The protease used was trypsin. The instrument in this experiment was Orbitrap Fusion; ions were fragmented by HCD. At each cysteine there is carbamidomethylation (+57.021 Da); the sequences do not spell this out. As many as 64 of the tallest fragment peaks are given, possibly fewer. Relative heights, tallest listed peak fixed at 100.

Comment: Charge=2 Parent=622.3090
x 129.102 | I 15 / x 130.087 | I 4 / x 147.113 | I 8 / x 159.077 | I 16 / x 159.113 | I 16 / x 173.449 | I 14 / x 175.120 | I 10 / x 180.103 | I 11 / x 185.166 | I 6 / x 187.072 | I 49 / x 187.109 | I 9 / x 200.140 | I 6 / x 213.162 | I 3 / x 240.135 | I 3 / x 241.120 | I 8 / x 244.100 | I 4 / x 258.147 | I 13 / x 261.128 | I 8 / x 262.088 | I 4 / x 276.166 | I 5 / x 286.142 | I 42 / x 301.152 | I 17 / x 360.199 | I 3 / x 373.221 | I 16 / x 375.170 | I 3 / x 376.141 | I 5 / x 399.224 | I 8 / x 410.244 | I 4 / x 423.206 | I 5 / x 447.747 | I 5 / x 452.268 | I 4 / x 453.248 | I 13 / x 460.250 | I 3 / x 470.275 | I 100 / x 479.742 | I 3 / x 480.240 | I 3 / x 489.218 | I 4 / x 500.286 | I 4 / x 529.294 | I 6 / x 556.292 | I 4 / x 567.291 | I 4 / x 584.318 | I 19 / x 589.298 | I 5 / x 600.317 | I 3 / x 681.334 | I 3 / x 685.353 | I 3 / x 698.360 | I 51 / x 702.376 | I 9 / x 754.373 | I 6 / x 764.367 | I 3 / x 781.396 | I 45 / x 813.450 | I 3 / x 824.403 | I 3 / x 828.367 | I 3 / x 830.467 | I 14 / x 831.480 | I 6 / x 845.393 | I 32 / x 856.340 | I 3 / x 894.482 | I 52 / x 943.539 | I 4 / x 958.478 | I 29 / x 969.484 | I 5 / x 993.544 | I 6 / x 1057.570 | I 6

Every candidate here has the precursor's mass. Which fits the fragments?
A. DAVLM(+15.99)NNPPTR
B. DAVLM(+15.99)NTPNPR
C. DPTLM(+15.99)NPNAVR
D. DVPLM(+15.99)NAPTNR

Final answer: A, DAVLM(+15.99)NNPPTR.

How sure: very strong
Fragment annotation:
ion	m/z
y4	470.28
y8-CH4SO	894.48
y6	698.36
b2	187.07
y7-CH4SO	781.40
b3	286.14
y7	845.39
y8	958.48
y5	584.32
y3	373.22
a2	159.08
y4-NH3	453.25
a3	258.15
y1	175.12
b4	399.22
LM(+15.99) internal	261.13
y9-CH4SO	993.54
VL-CO internal	185.17
y8-CH4SO++	447.75
y7++	423.21
y2	276.17
M(+15.99)N internal	262.09
y10-NH3++	556.29
y4-H2O	452.27
y5-NH3	567.29
y8++ isotope	480.24
VLM(+15.99) internal	360.20
VL internal	213.16
y7-NH3	828.37
y8++	479.74
LM(+15.99)N internal	375.17
y6-NH3	681.33